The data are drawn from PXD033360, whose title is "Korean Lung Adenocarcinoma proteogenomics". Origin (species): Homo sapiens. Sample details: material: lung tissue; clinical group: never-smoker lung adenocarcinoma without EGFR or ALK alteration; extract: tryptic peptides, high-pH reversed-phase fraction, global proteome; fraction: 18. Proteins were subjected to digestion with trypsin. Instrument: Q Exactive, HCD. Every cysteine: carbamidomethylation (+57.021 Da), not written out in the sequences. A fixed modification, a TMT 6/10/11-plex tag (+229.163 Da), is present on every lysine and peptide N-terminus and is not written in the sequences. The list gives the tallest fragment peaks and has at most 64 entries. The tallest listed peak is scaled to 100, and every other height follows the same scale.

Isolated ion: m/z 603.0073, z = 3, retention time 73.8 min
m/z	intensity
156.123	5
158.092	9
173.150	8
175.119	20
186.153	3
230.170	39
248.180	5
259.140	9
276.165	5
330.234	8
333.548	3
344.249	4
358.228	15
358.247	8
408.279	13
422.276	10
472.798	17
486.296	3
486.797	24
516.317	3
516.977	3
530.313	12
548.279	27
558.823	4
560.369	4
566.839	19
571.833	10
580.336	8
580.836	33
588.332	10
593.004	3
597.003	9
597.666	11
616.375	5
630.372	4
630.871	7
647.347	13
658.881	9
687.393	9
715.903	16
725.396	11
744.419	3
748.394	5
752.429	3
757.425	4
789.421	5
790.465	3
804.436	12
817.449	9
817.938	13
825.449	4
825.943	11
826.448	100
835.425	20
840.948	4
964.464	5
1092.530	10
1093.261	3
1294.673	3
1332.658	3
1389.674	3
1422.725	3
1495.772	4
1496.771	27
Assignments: 175.12 (y1 +R); 276.17 (y2 +T); 548.28 (y6); 647.35 (y7 +V); 748.39 (y8 +T); 835.43 (y9 +S); 964.46 (y10 +E); 1092.53 (y11 +Q); 725.40 (y12(2+) +K); 358.23 (b1 +Q); 358.25 (b2(2+) +K); 422.28 (b3(2+) +Q); 486.80 (b4(2+) +E); 530.31 (b5(2+) +S); 580.84 (b6(2+) +T); 630.37 (b7(2+) +V); 658.88 (b8(2+) +G); 687.39 (b9(2+) +G); 715.90 (b10(2+) +G); 158.09 (y1-17); 259.14 (y2-17); 571.83 (b6-18(2+)); 757.43 (b11-18(2+)); 330.23 (a1); 597.00 (parent-18(3+)); 230.17 (intact tag)
Possible sequences: {"QKQESTVGGGTTR": "99%"}
Modifications: only the fixed ones
Formula: C69[13C]8H133N21[15N]2O26
Share of listed intensity explained: 50%
Protein: Collagen alpha-1(XIV) chain (COL14A1, Q05707)
Measured neutral mass: 1806.000 Da